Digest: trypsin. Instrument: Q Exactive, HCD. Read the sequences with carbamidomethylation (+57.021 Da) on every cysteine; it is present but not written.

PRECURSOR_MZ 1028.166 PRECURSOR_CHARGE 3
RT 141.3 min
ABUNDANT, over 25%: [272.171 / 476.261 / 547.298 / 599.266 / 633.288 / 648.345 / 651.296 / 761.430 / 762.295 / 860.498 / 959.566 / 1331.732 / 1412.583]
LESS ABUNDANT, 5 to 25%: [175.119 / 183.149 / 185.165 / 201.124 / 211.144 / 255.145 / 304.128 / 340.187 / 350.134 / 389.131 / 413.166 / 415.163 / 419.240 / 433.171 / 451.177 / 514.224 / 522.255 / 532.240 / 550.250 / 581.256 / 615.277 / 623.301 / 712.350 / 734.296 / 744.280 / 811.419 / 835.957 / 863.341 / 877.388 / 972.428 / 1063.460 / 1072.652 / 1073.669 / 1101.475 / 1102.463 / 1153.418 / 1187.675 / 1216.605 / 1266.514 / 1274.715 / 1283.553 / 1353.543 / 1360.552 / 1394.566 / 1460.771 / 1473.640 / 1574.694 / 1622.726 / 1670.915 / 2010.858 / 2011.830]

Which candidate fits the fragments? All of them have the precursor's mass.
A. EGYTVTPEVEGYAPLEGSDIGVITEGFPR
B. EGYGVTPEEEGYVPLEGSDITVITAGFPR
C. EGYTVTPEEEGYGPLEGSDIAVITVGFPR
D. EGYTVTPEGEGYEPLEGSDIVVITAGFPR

Select D (EGYTVTPEGEGYEPLEGSDIVVITAGFPR). Tally of matched b and y ions: 10 for A, 9 for B, 21 for C and 26 for D.

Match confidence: very high
Interpreted peaks: 175.119 y(1), 272.171 y(2), 419.240 y(3), 476.261 y(4), 547.298 y(5), 648.345 y(6), 761.430 y(7), 860.498 y(8), 959.566 y(9), 1072.652 y(10), 1187.675 y(11), 1274.715 y(12), 1331.732 y(13), 1460.771 y(14), 1670.915 y(16), 835.957 y(16)²⁺, 1216.605 y(23)²⁺, 350.134 b(3), 550.250 b(5), 651.296 b(6), 877.388 b(8), 1063.460 b(10), 1283.553 b(12), 1412.583 b(13), 1622.726 b(15), 2010.858 b(19), 255.145 y(2)-NH3, 433.171 b(4)-H2O, 532.240 b(5)-H2O, 633.288 b(6)-H2O, 1102.463 b(11)-H2O, 1394.566 b(13)-H2O, 522.255 a(5), 623.301 a(6), 183.149 internal-PL-CO, 201.124 internal-TV, 211.144 internal-PL, 340.187 internal-EPL, 389.131 internal-EGSD, 413.166 internal-PEGE, 599.266 internal-PLEGSD